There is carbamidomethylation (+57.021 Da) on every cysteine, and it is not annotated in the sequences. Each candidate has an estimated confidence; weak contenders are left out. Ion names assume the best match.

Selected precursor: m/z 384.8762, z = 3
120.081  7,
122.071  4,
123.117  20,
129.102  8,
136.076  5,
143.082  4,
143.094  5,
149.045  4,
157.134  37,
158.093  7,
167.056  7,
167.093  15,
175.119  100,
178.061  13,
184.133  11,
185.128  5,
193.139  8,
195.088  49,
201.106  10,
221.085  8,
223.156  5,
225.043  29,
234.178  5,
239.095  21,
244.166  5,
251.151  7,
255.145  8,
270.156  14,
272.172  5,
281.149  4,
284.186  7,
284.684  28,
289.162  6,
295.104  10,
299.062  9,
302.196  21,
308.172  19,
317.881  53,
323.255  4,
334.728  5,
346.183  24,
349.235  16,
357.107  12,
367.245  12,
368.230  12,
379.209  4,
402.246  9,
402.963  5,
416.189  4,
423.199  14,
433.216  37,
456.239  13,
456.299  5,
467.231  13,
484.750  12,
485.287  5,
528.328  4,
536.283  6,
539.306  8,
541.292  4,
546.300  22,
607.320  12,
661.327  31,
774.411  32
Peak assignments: 175.119 y1+; 289.162 y2+; 346.183 y3+; 433.216 y4+; 546.300 y5+; 661.327 y6+; 774.411 y7+; 456.239 y8++; 484.750 y9++; 541.292 y10++; 185.128 b2+; 379.209 b4+; 607.320 b6+; 158.093 y1-NH3+; 416.189 y4-NH3+; 157.134 a2+; 308.172 int. LGH; 423.199 int. GHLD
Best hit: ALGHLDLSGNR (confident)
Elemental formula: C48H81N17O16 | Mass error: +1.8 ppm | Intensity explained: 42% | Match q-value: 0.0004 | Protein: Leucine-rich alpha-2-glycoprotein (LRG1, P02750) | Location: 165-175 | Species: Homo sapiens | Observed mass: 1151.607 Da

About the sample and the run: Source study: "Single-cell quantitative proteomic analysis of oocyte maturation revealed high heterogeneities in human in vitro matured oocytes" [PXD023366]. Taxonomy: Homo sapiens. Conditions of this sample: material: oocyte (single cell); time: metaphase II; treatment: in vivo maturation. Digestion: trypsin. Fragmentation was carried out by HCD, with Q Exactive HF as the instrument.